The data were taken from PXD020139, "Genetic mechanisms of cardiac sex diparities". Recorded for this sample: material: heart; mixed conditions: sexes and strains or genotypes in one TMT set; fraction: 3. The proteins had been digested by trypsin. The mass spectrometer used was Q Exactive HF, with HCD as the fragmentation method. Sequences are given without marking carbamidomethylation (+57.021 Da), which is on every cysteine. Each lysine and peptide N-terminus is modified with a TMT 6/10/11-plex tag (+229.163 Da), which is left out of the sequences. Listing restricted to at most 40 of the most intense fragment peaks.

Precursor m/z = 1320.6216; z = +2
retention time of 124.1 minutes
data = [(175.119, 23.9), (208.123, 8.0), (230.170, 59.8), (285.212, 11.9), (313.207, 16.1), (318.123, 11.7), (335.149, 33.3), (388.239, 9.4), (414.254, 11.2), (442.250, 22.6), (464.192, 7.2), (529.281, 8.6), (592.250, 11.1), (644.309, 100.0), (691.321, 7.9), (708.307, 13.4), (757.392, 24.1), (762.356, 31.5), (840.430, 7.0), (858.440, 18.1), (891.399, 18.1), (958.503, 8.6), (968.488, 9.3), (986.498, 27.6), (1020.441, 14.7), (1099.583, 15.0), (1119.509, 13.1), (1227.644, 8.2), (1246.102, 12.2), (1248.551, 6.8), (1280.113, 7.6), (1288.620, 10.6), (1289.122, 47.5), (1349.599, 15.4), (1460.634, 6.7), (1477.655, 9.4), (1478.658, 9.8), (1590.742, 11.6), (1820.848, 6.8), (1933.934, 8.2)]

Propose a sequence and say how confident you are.
M(ox)ESDLTQLQTEVEEAVQECR
Probability: 0.99

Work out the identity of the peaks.
mz,ion
175.119,y1 +R
335.149,y2 +C
464.192,y3 +E
592.250,y4 +Q
691.321,y5 +V
762.356,y6 +A
891.399,y7 +E
1020.441,y8 +E
1119.509,y9 +V
1248.551,y10 +E
1349.599,y11 +T
1477.655,y12 +Q
1590.742,y13 +L
708.307,b4
318.123,y2-NH3
1460.634,y12-NH3
442.250,b2-CH4SO
529.281,b3-CH4SO
644.309,b4-CH4SO
757.392,b5-CH4SO
858.440,b6-CH4SO
986.498,b7-CH4SO
1099.583,b8-CH4SO
1227.644,b9-CH4SO
1288.620,p-CH4SO 2+
230.170,whole tag
1478.658,y12 isotope

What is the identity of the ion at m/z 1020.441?
At m/z 1020.441 the ion is y8, which denotes the last 8 residues (EEAVQECR), charge 1+.

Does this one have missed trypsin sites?
Missed cleavages: none.